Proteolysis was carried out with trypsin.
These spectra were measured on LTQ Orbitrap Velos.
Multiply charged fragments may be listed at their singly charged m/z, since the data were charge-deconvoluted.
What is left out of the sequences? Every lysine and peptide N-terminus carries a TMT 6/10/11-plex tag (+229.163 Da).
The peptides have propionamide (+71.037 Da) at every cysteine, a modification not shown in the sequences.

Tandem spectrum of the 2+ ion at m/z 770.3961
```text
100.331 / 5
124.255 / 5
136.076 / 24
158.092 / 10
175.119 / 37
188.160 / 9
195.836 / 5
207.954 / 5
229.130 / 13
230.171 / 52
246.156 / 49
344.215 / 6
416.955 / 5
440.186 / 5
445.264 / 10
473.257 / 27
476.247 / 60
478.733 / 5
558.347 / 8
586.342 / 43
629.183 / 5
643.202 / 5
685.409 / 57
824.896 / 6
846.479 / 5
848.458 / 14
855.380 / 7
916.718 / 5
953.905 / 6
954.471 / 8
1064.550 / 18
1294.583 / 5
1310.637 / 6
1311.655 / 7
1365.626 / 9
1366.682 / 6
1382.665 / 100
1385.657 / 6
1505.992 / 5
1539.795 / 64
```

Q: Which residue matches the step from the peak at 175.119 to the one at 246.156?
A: A gap of 71.037 fits alanine (A), residue mass 71.037.

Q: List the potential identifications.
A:
#1 GGELVYTDTEAR	confident, 99%

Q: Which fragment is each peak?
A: [(136.08, "imm. Y"), (158.09, "y1-NH3+"), (175.12, "y1+"), (229.13, "y2-NH3+"), (230.17, "intact tag"), (246.16, "y2+"), (344.22, "b2+"), (445.26, "a3+"), (473.26, "b3+"), (476.25, "y4+"), (558.35, "a4+"), (586.34, "b4+"), (685.41, "b5+"), (855.38, "y7+"), (1064.55, "b8+"), (1539.80, "p+")]

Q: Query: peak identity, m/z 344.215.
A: The signal at m/z 344.215 is annotated b2+: the first 2 residues (GG), charge 1+.

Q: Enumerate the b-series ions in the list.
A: b2, b3, b4, b5 and b8.

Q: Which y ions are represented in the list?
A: y1, y2, y4 and y7.